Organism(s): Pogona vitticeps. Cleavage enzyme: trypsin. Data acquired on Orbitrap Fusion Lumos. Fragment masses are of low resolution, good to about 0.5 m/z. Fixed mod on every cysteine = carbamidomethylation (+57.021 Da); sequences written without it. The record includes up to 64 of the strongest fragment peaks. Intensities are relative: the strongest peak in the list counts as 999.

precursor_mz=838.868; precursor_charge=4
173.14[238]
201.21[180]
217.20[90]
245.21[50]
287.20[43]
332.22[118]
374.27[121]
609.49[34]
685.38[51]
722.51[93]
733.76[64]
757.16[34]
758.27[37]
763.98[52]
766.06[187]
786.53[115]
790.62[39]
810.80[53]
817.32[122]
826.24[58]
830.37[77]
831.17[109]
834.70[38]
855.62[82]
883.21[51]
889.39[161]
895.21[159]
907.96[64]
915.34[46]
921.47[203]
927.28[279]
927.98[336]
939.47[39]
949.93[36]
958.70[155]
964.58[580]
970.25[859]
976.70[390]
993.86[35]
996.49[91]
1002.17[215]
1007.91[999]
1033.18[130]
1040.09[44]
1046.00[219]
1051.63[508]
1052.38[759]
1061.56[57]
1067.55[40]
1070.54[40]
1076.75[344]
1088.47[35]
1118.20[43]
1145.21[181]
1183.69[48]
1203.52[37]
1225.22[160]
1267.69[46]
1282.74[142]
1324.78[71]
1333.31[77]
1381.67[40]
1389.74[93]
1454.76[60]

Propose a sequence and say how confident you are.
SLMLENTDCHSIYEESPERCDTPVDAQR (99%)

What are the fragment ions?
a2	173.14
b2	201.21
y4^2	245.21
b3	332.22
y3	374.27
y10^2	609.49
y6	685.38
y12^2	722.51
y19^3	763.98
y13^2	766.06
y7	786.53
y20^3	817.32
y14^2	830.37
precursor-H2O^4	834.70
y21^3	855.62
y22^3	889.39
y15^2	895.21
y23^3	927.28
y24^3	970.25
y16^2	976.70
y25^3	1007.91
y17^2	1033.18
y26^3	1051.63
y9	1061.56
y18-H2O^2	1067.55
y18^2	1076.75
y19^2	1145.21
y20^2	1225.22
y21^2	1282.74
y22^2	1333.31
y24^2	1454.76

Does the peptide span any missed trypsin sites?
The peptide has 1, after R19.

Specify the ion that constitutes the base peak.
Ion y25^3 is the peak at m/z 1007.91: the last 25 residues (LENTDCHSIYEESPERCDTPVDAQR), charge 3+.